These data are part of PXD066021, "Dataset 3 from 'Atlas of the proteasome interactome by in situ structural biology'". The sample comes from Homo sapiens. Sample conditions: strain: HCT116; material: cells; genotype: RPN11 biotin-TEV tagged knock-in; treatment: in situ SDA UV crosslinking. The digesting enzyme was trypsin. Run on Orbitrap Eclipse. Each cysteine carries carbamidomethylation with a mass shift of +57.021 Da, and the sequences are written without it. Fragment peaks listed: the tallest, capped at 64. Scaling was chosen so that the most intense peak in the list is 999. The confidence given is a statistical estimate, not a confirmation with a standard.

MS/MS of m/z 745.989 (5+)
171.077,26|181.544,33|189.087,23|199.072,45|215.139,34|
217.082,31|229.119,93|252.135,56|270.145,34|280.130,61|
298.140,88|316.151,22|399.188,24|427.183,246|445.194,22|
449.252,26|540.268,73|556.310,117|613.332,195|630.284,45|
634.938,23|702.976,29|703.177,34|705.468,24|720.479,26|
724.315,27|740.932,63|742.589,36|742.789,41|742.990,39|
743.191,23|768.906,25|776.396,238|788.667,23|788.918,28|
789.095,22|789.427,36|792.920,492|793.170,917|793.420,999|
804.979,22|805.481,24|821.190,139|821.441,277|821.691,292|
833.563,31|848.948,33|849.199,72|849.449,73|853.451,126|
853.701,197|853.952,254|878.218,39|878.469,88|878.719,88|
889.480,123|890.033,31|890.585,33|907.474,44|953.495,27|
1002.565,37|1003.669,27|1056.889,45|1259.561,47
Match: ESVELPLTHPEYYEEMGIKPPKGVILYGPPGTGK
Estimated probability: 0.90
Other candidates: none
Modified residues: none | Calculated mass: 3724.9062 Da | Bond coverage: 13 of 33 | Protein: 26S proteasome regulatory subunit 4 (PSMC1, P62191) | Location: 199-232 | Residues the ladder does not order: E1-S2, P6-H9, P10-M16, G17-I18, P20-V24, P29-K34
Interpreted peaks:
556.310: y6
613.332: y7
776.396: y8
889.480: y9
1002.565: y10
740.932: y15++
804.979: y16++
890.033: y18++
907.474: y25+++
1056.889: y29+++
217.082: b2
316.151: b3
445.194: b4
270.145: y6-NH3++
199.072: b2-H2O
298.140: b3-H2O
427.183: b4-H2O
540.268: b5-H2O
189.087: a2
742.589: p-NH3^5
252.135: internal GPP
449.252: internal PLTH
742.789: p-NH3^5 isotope
742.990: p-NH3^5 2nd isotope
743.191: p-NH3^5 3rd isotope
805.481: y16++ isotope